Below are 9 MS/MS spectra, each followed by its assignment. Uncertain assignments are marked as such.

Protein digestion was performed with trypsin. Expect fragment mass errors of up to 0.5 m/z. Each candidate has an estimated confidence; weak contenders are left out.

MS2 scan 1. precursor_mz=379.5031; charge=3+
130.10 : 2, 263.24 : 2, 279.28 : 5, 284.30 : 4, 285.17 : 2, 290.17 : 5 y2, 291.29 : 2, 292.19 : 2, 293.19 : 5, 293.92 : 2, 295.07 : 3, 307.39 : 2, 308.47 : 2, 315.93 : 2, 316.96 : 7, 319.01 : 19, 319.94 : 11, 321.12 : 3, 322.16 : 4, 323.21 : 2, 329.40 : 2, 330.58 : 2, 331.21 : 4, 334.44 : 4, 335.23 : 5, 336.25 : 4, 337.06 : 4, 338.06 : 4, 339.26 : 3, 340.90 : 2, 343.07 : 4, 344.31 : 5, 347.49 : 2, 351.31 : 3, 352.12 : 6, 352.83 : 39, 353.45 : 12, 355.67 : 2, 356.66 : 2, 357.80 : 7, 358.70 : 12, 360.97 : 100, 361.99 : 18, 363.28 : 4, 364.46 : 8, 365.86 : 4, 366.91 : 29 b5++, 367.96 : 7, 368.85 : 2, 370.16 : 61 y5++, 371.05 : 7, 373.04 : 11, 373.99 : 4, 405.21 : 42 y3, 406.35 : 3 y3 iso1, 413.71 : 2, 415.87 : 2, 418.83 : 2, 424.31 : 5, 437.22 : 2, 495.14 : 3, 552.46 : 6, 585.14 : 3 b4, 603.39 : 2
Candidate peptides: {"FHNWFDDR": 0.30}
Precursor neutral mass: 1135.487 Da

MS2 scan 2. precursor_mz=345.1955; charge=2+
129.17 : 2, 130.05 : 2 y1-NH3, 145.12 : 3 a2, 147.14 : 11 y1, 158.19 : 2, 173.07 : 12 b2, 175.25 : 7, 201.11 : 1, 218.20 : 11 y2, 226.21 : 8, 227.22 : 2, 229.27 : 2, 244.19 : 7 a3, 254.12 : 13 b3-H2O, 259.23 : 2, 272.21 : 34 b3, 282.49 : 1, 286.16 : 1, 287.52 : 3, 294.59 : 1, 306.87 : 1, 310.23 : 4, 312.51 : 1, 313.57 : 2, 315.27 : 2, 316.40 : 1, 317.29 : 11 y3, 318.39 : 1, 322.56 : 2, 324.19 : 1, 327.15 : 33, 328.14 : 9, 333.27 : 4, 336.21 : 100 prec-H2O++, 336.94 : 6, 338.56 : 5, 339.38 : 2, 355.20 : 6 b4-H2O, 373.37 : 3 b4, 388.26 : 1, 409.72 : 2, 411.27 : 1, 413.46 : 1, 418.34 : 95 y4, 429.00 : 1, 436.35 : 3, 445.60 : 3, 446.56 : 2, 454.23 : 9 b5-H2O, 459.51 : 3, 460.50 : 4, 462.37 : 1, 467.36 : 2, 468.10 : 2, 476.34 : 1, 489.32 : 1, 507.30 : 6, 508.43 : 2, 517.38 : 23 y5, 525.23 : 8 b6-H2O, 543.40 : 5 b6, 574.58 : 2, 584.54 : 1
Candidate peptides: {"DGVTVAK": 0.45, "DGLSVAK": 0.45}
Different peptides fit this precursor.
Precursor neutral mass: 688.376 Da

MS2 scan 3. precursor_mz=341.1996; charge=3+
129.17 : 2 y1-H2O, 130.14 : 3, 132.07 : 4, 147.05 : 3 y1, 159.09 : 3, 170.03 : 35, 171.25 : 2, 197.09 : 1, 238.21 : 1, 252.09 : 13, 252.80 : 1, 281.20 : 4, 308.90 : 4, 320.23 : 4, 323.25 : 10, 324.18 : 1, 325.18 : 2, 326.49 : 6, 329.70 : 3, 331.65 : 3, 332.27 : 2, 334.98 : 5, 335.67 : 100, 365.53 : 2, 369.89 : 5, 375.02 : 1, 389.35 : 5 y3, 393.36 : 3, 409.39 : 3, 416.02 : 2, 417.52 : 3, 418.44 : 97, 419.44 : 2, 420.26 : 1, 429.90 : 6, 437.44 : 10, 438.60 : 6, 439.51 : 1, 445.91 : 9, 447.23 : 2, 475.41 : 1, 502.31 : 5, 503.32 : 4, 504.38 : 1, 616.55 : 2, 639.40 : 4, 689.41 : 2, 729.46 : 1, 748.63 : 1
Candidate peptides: {"YKLDIELK": 0.70}
Precursor neutral mass: 1020.577 Da

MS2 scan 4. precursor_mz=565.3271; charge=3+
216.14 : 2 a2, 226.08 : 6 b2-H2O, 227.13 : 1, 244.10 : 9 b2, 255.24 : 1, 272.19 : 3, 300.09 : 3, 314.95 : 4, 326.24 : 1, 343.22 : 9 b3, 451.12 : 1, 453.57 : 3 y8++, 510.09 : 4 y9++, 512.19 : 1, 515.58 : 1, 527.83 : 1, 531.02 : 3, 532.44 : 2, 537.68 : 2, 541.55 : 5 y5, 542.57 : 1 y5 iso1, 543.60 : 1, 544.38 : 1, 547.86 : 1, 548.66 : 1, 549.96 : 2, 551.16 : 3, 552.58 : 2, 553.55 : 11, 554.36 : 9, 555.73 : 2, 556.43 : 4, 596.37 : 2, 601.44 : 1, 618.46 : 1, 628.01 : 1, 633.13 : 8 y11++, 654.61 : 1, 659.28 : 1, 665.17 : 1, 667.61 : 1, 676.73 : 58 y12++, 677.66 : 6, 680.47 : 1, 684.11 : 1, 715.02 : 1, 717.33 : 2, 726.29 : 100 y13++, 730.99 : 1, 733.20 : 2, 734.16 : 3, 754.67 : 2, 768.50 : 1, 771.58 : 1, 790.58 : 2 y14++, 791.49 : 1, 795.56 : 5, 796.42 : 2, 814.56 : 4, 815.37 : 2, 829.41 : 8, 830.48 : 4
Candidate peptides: {"NEVSFVIHNLPIIAK": 0.95}
Precursor neutral mass: 1692.959 Da
Order not shown by the fragments: F5-V6, H8-L10, P11-K15

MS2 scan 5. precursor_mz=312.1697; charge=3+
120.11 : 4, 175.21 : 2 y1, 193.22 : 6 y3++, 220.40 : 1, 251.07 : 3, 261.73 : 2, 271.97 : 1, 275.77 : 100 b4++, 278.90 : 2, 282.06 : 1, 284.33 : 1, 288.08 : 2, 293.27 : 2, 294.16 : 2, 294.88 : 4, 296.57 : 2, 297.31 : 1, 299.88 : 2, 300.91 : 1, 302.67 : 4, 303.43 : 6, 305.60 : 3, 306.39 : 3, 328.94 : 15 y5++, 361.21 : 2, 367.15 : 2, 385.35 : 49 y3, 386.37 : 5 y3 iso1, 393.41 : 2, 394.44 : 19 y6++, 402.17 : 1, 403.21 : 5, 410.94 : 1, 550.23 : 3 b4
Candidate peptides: {"FMRDPIR": 0.95}
Precursor neutral mass: 933.487 Da
Order not shown by the fragments: R3-D4, P5-I6

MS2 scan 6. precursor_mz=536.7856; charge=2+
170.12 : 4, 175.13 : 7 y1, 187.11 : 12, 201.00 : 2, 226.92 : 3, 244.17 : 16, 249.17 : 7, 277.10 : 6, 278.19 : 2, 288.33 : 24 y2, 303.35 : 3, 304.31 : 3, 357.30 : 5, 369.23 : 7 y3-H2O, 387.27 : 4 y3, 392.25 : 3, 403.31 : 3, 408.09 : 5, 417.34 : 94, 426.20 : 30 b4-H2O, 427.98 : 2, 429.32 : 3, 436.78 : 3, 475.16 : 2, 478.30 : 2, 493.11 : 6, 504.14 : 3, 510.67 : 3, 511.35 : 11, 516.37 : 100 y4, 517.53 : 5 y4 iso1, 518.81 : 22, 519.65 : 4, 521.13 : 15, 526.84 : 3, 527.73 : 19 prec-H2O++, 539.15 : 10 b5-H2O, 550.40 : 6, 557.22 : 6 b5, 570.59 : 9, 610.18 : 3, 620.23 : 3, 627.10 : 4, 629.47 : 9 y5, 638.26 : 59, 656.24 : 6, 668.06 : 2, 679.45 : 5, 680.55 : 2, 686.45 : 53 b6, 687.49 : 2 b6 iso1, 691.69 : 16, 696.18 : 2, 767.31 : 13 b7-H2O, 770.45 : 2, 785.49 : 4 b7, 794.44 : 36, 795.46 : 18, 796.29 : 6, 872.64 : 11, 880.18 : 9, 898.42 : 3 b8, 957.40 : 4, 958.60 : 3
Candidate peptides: {"DNDVIEVLR": 0.80}
Precursor neutral mass: 1071.557 Da

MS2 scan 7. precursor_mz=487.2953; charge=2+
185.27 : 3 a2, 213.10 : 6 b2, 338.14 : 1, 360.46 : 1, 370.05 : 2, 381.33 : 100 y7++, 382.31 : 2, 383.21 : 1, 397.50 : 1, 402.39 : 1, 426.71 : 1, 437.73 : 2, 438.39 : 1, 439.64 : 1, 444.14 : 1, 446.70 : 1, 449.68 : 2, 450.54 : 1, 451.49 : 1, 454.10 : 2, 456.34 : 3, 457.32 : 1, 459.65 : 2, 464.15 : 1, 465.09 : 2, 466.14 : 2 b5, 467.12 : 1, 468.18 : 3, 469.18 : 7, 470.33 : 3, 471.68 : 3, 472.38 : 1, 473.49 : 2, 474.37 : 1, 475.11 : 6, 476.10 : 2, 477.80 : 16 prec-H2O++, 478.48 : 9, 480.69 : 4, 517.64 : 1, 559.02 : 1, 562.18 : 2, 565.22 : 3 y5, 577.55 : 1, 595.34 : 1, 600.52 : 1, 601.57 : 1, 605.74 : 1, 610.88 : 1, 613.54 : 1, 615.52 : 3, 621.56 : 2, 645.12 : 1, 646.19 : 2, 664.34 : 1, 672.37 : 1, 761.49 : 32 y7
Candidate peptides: {"LVPVGYGIR": 0.35}
Precursor neutral mass: 972.576 Da

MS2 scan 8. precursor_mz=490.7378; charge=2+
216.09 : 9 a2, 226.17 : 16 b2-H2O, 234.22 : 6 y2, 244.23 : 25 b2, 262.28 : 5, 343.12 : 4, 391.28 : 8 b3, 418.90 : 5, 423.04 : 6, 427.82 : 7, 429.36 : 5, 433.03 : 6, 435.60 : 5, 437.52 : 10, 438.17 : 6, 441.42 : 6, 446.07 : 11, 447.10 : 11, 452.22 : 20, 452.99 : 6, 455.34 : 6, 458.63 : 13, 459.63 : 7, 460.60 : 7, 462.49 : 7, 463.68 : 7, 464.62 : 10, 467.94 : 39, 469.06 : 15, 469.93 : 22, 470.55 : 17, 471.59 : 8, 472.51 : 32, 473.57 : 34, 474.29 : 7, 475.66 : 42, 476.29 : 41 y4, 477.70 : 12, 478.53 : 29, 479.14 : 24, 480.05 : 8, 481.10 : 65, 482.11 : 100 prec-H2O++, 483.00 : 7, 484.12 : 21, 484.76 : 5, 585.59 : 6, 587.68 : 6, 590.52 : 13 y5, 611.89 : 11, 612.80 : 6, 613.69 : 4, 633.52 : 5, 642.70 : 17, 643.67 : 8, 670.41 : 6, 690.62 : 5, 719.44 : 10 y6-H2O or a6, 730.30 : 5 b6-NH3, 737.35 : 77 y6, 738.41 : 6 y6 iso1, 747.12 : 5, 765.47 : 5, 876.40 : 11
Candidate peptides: {"NEFNLESK": 0.50}
Precursor neutral mass: 979.461 Da

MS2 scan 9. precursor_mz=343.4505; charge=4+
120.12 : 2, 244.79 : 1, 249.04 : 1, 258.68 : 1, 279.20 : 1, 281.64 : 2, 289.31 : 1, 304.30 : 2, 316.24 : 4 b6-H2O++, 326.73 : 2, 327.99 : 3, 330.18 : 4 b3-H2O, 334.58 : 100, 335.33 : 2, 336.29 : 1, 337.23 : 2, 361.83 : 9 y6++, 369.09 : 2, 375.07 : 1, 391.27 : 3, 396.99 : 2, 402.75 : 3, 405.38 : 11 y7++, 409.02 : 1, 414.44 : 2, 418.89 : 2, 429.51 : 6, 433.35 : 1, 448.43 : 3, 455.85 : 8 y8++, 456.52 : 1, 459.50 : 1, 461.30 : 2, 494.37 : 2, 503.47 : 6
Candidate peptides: {"FTVLTSPHVNKK": 0.90}
Precursor neutral mass: 1369.773 Da
Order not shown by the fragments: F1-L4, P7-K12